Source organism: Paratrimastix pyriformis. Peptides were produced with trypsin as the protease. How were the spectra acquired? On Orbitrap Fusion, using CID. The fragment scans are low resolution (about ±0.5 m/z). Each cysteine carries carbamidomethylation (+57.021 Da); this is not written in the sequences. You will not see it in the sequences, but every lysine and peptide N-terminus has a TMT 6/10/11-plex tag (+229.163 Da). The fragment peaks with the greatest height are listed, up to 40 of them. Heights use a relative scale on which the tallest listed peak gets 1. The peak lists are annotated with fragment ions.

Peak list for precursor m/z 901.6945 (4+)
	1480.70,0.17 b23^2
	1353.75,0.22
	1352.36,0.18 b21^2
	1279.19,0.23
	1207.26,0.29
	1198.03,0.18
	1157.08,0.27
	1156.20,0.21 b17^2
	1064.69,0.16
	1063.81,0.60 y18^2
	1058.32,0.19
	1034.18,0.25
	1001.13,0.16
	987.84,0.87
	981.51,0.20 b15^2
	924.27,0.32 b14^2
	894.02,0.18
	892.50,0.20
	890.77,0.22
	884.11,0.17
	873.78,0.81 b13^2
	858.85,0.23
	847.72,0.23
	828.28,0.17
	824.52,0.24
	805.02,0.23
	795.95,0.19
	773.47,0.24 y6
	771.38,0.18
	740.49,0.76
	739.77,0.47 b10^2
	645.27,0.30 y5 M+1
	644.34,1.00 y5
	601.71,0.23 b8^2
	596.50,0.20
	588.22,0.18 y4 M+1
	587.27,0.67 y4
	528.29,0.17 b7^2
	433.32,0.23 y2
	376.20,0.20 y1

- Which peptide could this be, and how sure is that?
  IDTDHMIFFEPAVTDYWTSGFQEGPGGK
Probability: 99%
Close rivals: none

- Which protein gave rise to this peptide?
  Glycoside hydrolase (PAPYR_1155, A0ABQ8US91), residues 266 to 293.

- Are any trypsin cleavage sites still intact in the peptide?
  Missed sites: 0.

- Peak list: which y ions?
  y1, y2, y4, y5, y6 and y18.

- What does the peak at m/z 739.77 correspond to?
  The ion b10^2 gives the peak at m/z 739.77; it corresponds to the first 10 residues (IDTDHMIFFE), charge 2+.